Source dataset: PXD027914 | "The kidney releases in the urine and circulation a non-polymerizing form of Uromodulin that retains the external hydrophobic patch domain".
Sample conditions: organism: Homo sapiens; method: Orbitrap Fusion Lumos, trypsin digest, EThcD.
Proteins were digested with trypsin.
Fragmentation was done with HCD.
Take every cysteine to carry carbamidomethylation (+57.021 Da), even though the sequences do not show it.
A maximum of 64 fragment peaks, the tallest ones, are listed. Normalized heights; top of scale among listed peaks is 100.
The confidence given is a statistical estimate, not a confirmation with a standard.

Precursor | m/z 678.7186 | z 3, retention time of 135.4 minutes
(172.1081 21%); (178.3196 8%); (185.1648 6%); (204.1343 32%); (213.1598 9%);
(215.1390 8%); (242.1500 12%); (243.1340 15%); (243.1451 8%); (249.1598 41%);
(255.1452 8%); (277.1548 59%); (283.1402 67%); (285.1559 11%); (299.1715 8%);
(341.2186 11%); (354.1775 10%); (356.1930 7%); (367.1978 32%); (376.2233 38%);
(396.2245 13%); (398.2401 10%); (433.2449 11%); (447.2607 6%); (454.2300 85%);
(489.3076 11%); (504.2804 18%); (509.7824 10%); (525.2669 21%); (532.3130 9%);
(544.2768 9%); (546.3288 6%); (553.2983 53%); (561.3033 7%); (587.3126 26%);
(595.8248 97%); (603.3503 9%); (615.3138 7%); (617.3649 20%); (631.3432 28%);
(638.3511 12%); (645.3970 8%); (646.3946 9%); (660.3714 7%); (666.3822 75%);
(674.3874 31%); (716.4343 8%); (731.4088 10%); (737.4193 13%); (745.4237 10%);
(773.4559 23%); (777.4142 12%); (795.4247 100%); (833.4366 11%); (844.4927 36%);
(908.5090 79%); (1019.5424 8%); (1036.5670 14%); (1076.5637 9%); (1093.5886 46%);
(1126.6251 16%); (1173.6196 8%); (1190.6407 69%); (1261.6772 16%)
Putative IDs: {"YLVLQGVAPGQLELVSYGK": "90%"}
Mods: none | Formula: C95H152N22O27 | Monoisotopic mass: 2033.1197 Da | Precursor mass error: +7.0 ppm | Share of listed intensity explained: 87% | Cleavages seen: 16 of 18 | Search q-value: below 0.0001 | Measured neutral mass: 2033.134 Da
Matched peaks: 204.1343 = y2, 367.1978 = y3, 454.2300 = y4, 553.2983 = y5, 666.3822 = y6, 795.4247 = y7, 908.5090 = y8, 1036.5670 = y9, 1093.5886 = y10, 1190.6407 = y11, 595.8248 = y11(2+), 1261.6772 = y12, 631.3432 = y12(2+), 277.1548 = b2, 376.2233 = b3, 489.3076 = b4, 617.3649 = b5, 674.3874 = b6, 773.4559 = b7, 844.4927 = b8, 1126.6251 = b11, 777.4142 = y7-H2O, 1019.5424 = y9-NH3, 509.7824 = y9-H2O(2+), 1076.5637 = y10-NH3, 1173.6196 = y11-NH3, 587.3126 = y11-NH3(2+), 249.1598 = a2, 646.3946 = a6, 185.1648 = LV-CO internal, 213.1598 = LV internal, 215.1390 = LE-CO internal, 242.1500 = LQ internal, 243.1340 = LE internal, 283.1402 = PGQ internal, 285.1559 = QGV internal, 299.1715 = LQG internal, 341.2186 = VLQ internal, 354.1775 = APGQ internal, 356.1930 = QGVA internal, 396.2245 = PGQL internal, 398.2401 = VLQG internal, 525.2669 = PGQLE internal, 638.3511 = PGQLEL internal